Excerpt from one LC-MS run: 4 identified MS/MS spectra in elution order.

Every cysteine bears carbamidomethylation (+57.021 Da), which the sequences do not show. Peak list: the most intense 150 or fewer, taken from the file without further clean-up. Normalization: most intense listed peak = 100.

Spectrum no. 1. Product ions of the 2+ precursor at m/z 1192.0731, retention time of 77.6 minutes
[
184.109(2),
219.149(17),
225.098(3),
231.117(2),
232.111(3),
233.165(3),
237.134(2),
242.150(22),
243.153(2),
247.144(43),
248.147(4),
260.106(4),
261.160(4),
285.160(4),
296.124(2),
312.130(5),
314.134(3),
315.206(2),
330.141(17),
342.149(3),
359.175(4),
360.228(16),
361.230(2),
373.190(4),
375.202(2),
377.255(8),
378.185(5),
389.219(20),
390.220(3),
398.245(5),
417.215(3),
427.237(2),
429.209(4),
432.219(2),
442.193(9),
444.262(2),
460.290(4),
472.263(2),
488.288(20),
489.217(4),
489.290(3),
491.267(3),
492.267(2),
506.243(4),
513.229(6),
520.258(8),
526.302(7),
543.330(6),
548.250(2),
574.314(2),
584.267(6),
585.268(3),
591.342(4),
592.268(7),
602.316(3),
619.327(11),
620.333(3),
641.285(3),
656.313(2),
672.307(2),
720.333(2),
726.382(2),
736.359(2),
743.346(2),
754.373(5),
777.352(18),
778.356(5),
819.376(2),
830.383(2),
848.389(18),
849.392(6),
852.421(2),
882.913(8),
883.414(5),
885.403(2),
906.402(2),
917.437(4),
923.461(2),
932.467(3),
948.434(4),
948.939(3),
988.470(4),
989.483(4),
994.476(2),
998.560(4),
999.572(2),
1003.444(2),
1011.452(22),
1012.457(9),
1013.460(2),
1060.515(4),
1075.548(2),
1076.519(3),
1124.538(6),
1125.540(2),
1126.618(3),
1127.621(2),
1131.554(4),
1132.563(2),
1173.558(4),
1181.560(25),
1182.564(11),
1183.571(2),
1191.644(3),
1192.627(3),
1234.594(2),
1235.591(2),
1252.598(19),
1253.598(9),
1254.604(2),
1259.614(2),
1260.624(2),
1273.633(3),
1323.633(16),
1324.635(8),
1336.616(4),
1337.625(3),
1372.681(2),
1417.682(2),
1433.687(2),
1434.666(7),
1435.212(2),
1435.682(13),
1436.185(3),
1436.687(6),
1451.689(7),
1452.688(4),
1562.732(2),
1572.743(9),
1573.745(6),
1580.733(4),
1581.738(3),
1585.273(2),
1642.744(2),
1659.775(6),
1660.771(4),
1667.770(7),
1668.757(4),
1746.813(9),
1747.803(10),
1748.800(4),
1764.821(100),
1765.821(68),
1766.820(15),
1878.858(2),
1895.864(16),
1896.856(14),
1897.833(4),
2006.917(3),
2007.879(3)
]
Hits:
- VFLQMPSEQAAGLYAGQYVHSS (very strong)
Monoisotopic mass: 2382.1314 Da
Labelled peaks: 330.14 [y3], 429.21 [y4], 592.27 [y5], 720.33 [y6], 777.35 [y7], 848.39 [y8], 1011.45 [y9], 1124.54 [y10], 1181.56 [y11], 1252.60 [y12], 1323.63 [y13], 1451.69 [y14], 1580.73 [y15], 1667.77 [y16], 1764.82 [y17], 882.91 [y17++], 1895.86 [y18], 948.43 [y18++], 247.14 [b2], 360.23 [b3], 488.29 [b4], 619.33 [b5], 1060.52 [b9], 1131.55 [b10], 1259.61 [b12], 312.13 [y3-H2O], 830.38 [y8-H2O], 1234.59 [y12-H2O], 1433.69 [y14-H2O], 1434.67 [y14-NH3], 1562.73 [y15-H2O], 1746.81 [y17-H2O], 219.15 [a2], 460.29 [a4], 225.10 [int(HS)], 232.11 [int(QM-CO)], 233.17 [int(FL-CO)], 237.13 [int(VH)], 242.15 [int(LQ)], 260.11 [int(QM)], 261.16 [int(FL)], 296.12 [int(PSE-H2O)], 314.13 [int(PSE)], 373.19 [int(LQM)], 389.22 [int(FLQ)], 442.19 [int(PSEQ)], 513.23 [int(PSEQA)], 520.26 [int(FLQM)], 584.27 [int(PSEQAA)], 243.15 [int(LQ) isotope], 248.15 [b2 isotope], 361.23 [b3 isotope], 390.22 [int(FLQ) isotope], 489.29 [b4 isotope], 585.27 [int(PSEQAA) isotope], 620.33 [b5 isotope], 778.36 [y7 isotope], 849.39 [y8 isotope], 883.41 [y17++ isotope], 948.94 [y18++ isotope], 1012.46 [y9 isotope], 1013.46 [y9 2nd isotope], 1125.54 [y10 isotope], 1132.56 [b10 isotope], 1182.56 [y11 isotope], 1183.57 [y11 2nd isotope], 1235.59 [y12-H2O isotope], 1253.60 [y12 isotope], 1254.60 [y12 2nd isotope], 1260.62 [b12 isotope], 1324.64 [y13 isotope], 1452.69 [y14 isotope], 1581.74 [y15 isotope], 1747.80 [y17-H2O isotope], 1748.80 [y17-H2O 2nd isotope], 1765.82 [y17 isotope], 1766.82 [y17 2nd isotope], 1896.86 [y18 isotope]

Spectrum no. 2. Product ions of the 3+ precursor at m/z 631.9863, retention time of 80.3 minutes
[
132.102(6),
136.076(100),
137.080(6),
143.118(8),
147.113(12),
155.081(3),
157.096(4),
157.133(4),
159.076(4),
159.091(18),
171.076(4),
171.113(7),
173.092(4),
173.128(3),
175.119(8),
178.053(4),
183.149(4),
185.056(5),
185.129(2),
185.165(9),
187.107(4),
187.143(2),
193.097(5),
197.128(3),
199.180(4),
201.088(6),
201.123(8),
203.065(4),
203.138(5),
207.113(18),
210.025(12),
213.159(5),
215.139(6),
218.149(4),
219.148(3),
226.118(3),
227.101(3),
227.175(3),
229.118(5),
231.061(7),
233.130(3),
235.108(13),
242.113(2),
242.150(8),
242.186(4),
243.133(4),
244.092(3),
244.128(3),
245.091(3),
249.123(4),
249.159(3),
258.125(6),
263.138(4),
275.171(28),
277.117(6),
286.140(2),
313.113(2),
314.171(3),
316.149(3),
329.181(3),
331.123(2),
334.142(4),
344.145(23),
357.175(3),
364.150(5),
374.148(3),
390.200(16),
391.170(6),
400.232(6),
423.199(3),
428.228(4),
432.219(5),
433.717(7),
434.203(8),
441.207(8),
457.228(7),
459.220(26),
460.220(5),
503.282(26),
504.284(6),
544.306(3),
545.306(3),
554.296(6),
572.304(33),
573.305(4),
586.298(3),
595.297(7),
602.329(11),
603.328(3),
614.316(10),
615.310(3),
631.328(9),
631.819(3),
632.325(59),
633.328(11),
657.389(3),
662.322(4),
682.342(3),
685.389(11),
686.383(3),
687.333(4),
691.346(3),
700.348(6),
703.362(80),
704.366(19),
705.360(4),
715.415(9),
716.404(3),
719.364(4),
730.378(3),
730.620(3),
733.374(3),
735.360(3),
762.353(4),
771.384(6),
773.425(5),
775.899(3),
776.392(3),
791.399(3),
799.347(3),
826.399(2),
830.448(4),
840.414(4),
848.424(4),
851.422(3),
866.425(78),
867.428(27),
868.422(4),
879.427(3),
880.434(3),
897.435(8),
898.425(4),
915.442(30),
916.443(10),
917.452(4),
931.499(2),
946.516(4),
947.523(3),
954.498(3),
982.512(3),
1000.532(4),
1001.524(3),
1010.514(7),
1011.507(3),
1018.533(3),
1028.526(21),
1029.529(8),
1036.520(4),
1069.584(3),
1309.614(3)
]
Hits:
- DDIIKN[Deamidated]ASGIYAEIDGAK (very strong)
Monoisotopic mass: 1892.9367 Da
Labelled peaks: 147.11 [y1], 218.15 [y2], 275.17 [y3], 390.20 [y4], 503.28 [y5], 703.36 [y7], 866.43 [y8], 433.72 [y8++], 719.36 [y14++], 775.90 [y15++], 231.06 [b2], 344.15 [b3], 457.23 [b4], 700.35 [b6], 771.38 [b7], 915.44 [b9], 1028.53 [b10], 201.12 [y2-NH3], 614.32 [y6-H2O], 682.34 [b6-H2O], 840.41 [b8-H2O], 897.44 [b9-H2O], 1010.51 [b10-H2O], 687.33 [b13-H2O++], 203.07 [a2], 316.15 [a3], 1000.53 [a10], 143.12 [int(GI-CO)], 159.08 [int(AS)], 171.11 [int(GI)], 173.09 [int(AE-CO)], 199.18 [int(II-CO)], 201.09 [int(AE)], 207.11 [int(YA-CO)], 215.14 [int(EI-CO)], 227.18 [int(II)], 229.12 [int(DI)], 235.11 [int(YA)], 242.19 [int(IK)], 243.13 [int(EI)], 244.09 [int(DGA)], 244.13 [int(KN[Deamidated])], 286.14 [int(IDG)], 314.17 [int(AEI)], 329.18 [int(ASGI)], 331.12 [int(N[Deamidated]ASG)], 357.18 [int(IDGA)], 364.15 [int(YAE)], 136.08 [Y immonium], 137.08 [Y immonium isotope], 504.28 [y5 isotope], 704.37 [y7 isotope], 867.43 [y8 isotope], 916.44 [b9 isotope], 917.45 [b9 2nd isotope], 1029.53 [b10 isotope]

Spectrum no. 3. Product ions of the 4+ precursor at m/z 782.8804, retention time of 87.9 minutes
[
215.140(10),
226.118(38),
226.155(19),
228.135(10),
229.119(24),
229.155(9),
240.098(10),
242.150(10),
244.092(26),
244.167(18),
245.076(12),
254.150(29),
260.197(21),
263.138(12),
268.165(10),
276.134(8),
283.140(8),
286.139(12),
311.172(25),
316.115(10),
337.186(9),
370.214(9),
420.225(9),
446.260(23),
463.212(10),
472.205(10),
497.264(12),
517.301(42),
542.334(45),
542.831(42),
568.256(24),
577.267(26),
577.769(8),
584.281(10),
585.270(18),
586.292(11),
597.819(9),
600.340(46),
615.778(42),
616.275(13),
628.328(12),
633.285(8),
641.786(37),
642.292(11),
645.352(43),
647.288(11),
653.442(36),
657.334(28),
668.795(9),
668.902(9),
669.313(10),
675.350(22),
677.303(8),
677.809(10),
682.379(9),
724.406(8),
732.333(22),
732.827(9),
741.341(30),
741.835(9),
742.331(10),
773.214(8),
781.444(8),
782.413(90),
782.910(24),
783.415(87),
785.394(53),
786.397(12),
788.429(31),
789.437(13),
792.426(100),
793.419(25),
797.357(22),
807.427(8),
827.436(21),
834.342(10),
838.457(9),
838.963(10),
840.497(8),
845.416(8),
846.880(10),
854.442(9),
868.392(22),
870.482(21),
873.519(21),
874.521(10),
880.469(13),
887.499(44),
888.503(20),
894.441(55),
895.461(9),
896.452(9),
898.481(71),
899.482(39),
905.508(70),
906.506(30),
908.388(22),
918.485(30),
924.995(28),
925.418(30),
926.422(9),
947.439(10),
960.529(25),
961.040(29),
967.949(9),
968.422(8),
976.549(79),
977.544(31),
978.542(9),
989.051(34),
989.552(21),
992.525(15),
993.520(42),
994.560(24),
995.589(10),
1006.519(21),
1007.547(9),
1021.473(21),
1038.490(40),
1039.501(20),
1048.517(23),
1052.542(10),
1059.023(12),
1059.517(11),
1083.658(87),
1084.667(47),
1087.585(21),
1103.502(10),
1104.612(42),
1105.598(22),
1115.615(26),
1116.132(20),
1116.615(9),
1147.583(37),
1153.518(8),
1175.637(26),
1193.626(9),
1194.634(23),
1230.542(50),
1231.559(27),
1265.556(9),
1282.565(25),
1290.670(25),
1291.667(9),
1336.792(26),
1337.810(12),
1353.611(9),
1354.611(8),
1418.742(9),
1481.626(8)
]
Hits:
- QANRDPDAGIDEAQVEQDAQALFQAGELK picked at isotope +1 (strong)
Monoisotopic mass: 3126.4854 Da
Labelled peaks: 260.20 [y2], 446.26 [y4], 517.30 [y5], 645.35 [y6], 792.43 [y7], 905.51 [y8], 976.55 [y9], 1104.61 [y10], 1175.64 [y11], 1290.67 [y12], 1418.74 [y13], 585.27 [b5], 797.36 [b7], 868.39 [b8], 925.42 [b9], 463.21 [b9++], 1038.49 [b10], 1153.52 [b11], 577.27 [b11++], 1282.57 [b12], 641.79 [b12++], 1353.61 [b13], 677.30 [b13++], 741.34 [b14++], 628.33 [y6-NH3], 887.50 [y8-H2O], 1087.59 [y10-NH3], 568.26 [b5-NH3], 908.39 [b9-NH3], 1021.47 [b10-NH3], 1265.56 [b12-NH3], 633.29 [b12-NH3++], 668.80 [b13-NH3++], 732.33 [b14-H2O++], 846.88 [b16-NH3++], 968.42 [b18-NH3++], 1103.50 [b21-NH3++], 242.15 [int(AGI)], 244.09 [int(DAG)], 286.14 [int(GID)], 316.12 [int(DEA)], 472.21 [int(VEQD)], 577.77 [b11++ isotope], 642.29 [b12++ isotope], 677.81 [b13++ isotope], 888.50 [y8-H2O isotope], 906.51 [y8 isotope], 926.42 [b9 isotope], 977.54 [y9 isotope], 978.54 [y9 2nd isotope], 1039.50 [b10 isotope], 1291.67 [y12 isotope], 1354.61 [b13 isotope]

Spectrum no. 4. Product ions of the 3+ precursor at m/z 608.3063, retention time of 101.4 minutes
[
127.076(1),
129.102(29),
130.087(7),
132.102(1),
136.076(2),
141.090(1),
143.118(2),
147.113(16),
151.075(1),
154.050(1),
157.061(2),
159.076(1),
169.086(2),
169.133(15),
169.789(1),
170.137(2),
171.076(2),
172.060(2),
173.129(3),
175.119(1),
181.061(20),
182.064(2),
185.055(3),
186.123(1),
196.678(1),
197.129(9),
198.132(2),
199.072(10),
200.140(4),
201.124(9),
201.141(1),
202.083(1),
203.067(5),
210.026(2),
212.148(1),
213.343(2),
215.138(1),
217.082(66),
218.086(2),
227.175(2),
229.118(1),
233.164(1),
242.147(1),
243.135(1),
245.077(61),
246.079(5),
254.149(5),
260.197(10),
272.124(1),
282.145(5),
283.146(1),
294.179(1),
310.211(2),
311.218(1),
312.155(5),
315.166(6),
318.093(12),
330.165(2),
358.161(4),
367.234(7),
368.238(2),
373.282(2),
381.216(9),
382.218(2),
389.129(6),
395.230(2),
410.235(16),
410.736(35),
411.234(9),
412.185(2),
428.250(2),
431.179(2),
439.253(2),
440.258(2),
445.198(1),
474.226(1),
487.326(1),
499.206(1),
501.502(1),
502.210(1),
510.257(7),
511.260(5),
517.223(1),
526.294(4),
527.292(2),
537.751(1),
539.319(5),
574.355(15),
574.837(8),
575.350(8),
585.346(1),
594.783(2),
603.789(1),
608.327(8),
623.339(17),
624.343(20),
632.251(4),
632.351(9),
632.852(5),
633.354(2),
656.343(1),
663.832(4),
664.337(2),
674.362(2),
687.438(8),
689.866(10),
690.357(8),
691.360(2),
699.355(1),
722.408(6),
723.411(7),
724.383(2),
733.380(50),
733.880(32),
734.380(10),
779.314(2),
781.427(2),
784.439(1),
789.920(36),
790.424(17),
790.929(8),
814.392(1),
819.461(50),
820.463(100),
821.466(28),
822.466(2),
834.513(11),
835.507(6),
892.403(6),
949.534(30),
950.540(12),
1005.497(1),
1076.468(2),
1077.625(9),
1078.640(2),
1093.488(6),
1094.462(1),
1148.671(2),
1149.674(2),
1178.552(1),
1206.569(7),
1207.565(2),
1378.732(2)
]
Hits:
- DEISDDAKDFISNLLK (very strong)
Monoisotopic mass: 1821.8996 Da
Labelled peaks: 147.11 [y1], 260.20 [y2], 373.28 [y3], 487.33 [y4], 574.36 [y5], 687.44 [y6], 834.51 [y7], 949.53 [y8], 1077.63 [y9], 539.32 [y9++], 1148.67 [y10], 574.84 [y10++], 632.35 [y11++], 1378.73 [y12], 689.87 [y12++], 733.38 [y13++], 789.92 [y14++], 245.08 [b2], 358.16 [b3], 129.10 [y1-H2O], 130.09 [y1-NH3], 217.08 [a2], 330.17 [a3], 173.13 [int(IS-CO)], 185.06 [int(SD-H2O)], 200.14 [int(AK)], 201.12 [int(IS)], 202.08 [int(SN)], 203.07 [int(SD)], 215.14 [int(EI-CO)], 227.18 [int(LL)], 243.14 [int(EI)], 315.17 [int(DAK)], 318.09 [int(SDD)], 389.13 [int(SDDA)], 428.25 [int(ISNL)], 431.18 [int(ISDD)], 201.14 [int(AK) isotope], 218.09 [a2 isotope], 246.08 [b2 isotope], 632.85 [y11++ isotope], 633.35 [y11++ 2nd isotope], 733.88 [y13++ isotope], 734.38 [y13++ 2nd isotope], 790.42 [y14++ isotope], 790.93 [y14++ 2nd isotope], 950.54 [y8 isotope], 1149.67 [y10 isotope]

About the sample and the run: This one is from Homo sapiens. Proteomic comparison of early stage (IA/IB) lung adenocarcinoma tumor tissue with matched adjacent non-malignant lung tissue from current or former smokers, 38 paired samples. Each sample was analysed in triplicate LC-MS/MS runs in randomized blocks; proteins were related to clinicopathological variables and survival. Conditions of this sample: material: lung tissue; clinical group: lung adenocarcinoma tumor; method: nanoLC-MS/MS, Q Exactive Plus, data-dependent, label-free. Fragmentation method: HCD.